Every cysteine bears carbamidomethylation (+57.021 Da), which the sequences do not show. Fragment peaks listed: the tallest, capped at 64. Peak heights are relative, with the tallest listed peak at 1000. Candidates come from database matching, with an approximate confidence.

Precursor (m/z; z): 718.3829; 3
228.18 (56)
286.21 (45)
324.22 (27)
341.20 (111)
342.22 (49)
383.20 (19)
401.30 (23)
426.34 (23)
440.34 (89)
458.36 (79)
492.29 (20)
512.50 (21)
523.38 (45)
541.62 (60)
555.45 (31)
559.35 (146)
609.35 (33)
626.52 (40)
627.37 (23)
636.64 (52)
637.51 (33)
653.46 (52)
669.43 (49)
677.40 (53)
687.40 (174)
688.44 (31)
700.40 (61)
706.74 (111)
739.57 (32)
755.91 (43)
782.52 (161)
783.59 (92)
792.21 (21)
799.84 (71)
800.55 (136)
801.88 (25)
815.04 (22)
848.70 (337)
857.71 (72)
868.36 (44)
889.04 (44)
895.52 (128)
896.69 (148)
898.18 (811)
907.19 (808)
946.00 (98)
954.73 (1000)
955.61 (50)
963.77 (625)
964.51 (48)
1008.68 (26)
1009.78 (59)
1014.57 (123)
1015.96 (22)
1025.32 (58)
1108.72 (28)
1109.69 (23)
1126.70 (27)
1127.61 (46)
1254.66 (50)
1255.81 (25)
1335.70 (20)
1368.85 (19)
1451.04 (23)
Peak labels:
286.21  y2
401.30  y3
458.36  y4
559.35  y5
687.40  y6
800.55  y7
1014.57  y9
1127.61  y10
857.71  y16 2+
907.19  y17 2+
963.77  y18 2+
228.18  b2
341.20  b3
440.34  b4
626.52  b6
739.57  b7
1254.66  b12
677.40  b13 2+
848.70  b16 2+
669.43  y6-H2O
782.52  y7-H2O
898.18  y17-H2O 2+
954.73  y18-H2O 2+
324.22  b3-NH3
609.35  b6-NH3
1008.68  b10-H2O
688.44  y6 iso1
783.59  y7-H2O iso1
1255.81  b12 iso1
Assignment: NLIVDALDATLDVLQTGDTR(+10.01)
P(correct): 99%
Modifications: a heavy SILAC label on R20; Matched intensity: 77%; Bond coverage: 14 of 19; Source protein: D-lactate dehydrogenase (NWMN_2459, A0A0H3KAJ0); Position in protein: 309-328; Observed mass: 2152.127 Da; Order not shown by the fragments: N1-L2, D5-A6, D8-T10, T19-R20

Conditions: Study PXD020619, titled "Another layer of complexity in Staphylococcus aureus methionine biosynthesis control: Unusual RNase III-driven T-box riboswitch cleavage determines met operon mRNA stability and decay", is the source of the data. Organism(s): Staphylococcus aureus subsp. aureus str. Newman. Glass-bead lysis, TCEP reduction, iodoacetamide alkylation, tryptic in-solution digest, C18 ZipTip desalting; nanoLC (20 cm C18, 180 min acetonitrile gradient) on Orbitrap Elite/Velos Pro, full scan at 60,000 resolution, top-20 CID MS/MS in ion trap. Sample details: strain: Newman; material: cells; medium: chemically defined medium without methionine; treatment: methionine addition after methionine deprivation; dose: 10 mM methionine. The enzyme used for digestion was trypsin. Fragment tolerance: 0.5 m/z.